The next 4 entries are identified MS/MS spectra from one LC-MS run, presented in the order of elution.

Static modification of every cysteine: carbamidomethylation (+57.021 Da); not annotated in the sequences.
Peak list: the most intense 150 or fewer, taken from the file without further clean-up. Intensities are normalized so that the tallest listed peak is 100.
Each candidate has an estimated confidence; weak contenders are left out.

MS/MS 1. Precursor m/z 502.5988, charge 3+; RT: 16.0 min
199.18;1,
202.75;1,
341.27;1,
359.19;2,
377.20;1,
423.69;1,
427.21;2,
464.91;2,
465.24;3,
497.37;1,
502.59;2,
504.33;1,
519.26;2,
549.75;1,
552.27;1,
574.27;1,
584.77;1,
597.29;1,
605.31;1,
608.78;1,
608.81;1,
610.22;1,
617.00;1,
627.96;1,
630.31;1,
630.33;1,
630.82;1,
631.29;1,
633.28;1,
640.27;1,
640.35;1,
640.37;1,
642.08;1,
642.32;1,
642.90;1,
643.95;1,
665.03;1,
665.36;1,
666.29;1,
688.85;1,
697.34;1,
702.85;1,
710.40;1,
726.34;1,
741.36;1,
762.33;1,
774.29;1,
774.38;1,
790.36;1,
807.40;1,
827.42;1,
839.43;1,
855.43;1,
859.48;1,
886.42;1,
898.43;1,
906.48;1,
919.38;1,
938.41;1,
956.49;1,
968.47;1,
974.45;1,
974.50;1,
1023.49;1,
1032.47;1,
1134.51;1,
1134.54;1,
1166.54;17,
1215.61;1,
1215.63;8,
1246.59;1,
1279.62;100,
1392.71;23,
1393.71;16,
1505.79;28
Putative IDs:
- LLLEM(+15.99)ERVEETK	fairly high
Modifications: oxidation on M5; Error: -4.1 ppm; Intensity explained: 80%; Residues the ladder does not order: M5-R7, V8-E9, E10-K12
Peak labels: 1279.62 = y10, 1505.79 = precursor, 1392.71 = y11, 1166.54 = y9, 1393.71 = y11 13C, 1215.63 = y10-CH4SO, 465.24 = y11(3+) 13C, 464.91 = y11(3+), 359.19 = y3-H2O, 519.26 = y8(2+), 199.18 = a2, 377.20 = y3, 605.31 = y5

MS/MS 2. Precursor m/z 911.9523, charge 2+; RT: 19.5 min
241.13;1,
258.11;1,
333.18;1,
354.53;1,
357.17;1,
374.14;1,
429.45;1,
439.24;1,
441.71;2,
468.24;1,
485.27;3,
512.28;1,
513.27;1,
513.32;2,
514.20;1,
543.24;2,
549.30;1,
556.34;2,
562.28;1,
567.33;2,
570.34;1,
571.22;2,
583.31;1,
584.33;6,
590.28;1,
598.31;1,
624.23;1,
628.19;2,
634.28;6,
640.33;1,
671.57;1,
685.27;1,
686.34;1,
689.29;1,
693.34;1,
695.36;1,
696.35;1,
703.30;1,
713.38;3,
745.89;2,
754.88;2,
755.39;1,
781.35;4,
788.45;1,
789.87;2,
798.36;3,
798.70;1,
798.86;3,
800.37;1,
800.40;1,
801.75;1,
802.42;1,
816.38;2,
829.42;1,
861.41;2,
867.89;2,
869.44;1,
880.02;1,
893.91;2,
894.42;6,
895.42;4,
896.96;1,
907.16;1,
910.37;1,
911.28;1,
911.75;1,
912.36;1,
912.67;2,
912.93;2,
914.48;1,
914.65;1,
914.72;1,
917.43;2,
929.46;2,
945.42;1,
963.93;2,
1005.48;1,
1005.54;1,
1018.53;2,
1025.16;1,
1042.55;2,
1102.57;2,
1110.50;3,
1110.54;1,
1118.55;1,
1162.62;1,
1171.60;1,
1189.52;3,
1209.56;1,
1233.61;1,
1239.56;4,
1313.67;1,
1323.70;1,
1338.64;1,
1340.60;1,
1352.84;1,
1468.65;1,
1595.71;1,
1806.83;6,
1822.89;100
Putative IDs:
- VKQEVESELFGEDASR	fairly high
Modifications: none; Error: +8.5 ppm; Intensity explained: 64%; Residues the ladder does not order: V1-K2, Q3-E4, S7-E8, G11-D13, A14-R16
Peak labels: 1822.89 = precursor, 634.28 = y6, 584.33 = b5, 894.42 = y8, 1239.56 = y11, 781.35 = y7, 895.42 = y8 13C, 798.86 = y14(2+) 13C, 798.36 = y14(2+), 485.27 = b4, 1110.50 = y10, 713.38 = b6, 929.46 = b8, 816.38 = b15-NH3(2+), 1042.55 = b9, 1171.60 = b10-H2O, 695.36 = b6-H2O, 333.18 = y3, 696.35 = b6-NH3, 468.24 = b4-NH3, 1338.64 = y12, 1595.71 = y14

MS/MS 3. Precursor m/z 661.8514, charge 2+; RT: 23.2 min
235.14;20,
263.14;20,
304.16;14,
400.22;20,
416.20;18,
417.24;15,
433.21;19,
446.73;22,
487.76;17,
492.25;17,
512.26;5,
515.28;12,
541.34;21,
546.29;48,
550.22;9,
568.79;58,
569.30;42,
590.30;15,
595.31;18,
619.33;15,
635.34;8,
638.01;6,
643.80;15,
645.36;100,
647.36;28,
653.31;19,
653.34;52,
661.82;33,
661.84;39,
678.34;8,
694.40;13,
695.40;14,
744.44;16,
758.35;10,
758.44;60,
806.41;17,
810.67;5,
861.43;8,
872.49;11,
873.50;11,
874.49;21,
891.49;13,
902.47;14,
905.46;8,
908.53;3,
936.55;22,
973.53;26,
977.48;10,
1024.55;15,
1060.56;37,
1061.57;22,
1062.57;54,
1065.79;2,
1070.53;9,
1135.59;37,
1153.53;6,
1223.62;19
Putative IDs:
- VYSTNLVEIER	high
Modifications: none; Error: +0.4 ppm; Intensity explained: 41%; Residues the ladder does not order: E10-R11
Peak labels: 645.36 = y5, 758.44 = y6, 653.34 = precursor-NH3(2+), 546.29 = y4, 1060.56 = y9, 973.53 = y8, 1061.57 = y9 13C, 235.14 = a2, 263.14 = b2, 400.22 = y3-NH3, 433.21 = b4-H2O, 1223.62 = y10, 417.24 = y3, 304.16 = y2, 872.49 = y7, 873.50 = y7 13C, 678.34 = b6

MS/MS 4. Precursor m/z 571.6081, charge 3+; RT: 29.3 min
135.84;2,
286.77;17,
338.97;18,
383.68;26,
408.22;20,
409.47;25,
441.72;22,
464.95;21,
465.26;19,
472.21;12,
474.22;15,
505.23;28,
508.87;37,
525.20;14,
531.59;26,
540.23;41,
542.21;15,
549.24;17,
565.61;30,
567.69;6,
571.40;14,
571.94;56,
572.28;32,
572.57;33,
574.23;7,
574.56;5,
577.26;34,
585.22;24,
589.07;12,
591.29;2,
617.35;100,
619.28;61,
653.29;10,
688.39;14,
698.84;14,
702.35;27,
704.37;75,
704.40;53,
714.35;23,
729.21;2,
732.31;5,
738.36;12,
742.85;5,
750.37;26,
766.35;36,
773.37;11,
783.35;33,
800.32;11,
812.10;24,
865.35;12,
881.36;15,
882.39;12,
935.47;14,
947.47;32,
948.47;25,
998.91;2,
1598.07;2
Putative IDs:
- NNKDFFDQSLDEIK	fairly high
Modifications: none; Error: -1.7 ppm; Intensity explained: 38%; Residues the ladder does not order: K3-D4, D7-Q8, L10-K14
Peak labels: 617.35 = y5, 704.37 = y6, 619.28 = b5, 540.23 = b9-NH3(2+), 766.35 = b6, 947.47 = y8, 565.61 = precursor-H2O(3+), 505.23 = b8(2+), 383.68 = b6(2+), 948.47 = y8 13C, 472.21 = b4, 738.36 = a6, 742.85 = y12(2+), 591.29 = a5

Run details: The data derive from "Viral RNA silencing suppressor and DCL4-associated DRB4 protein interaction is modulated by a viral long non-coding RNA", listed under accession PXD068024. organism=Nicotiana benthamiana. The study searches for host protein partners of the beet necrotic yellow vein virus silencing suppressor p14 in Nicotiana benthamiana leaves. Partners were captured by anti-Flag immunoprecipitation of transiently expressed Flag-p14 (against untagged p14) and by TurboID proximity labelling of TurboID-EYFP-p14 (against TurboID-EYFP), three biological replicates per construct, followed by LC-MS/MS. Experimental condition: material: leaf; treatment: TurboID-EYFP-p14 (bait); extract: streptavidin enrichment of biotinylated proteins; dose: 200 µM biotin; time: 40 h post-infiltration plus 6 h biotin; method: timsTOF Pro 2, DDA. The sample was digested using trypsin.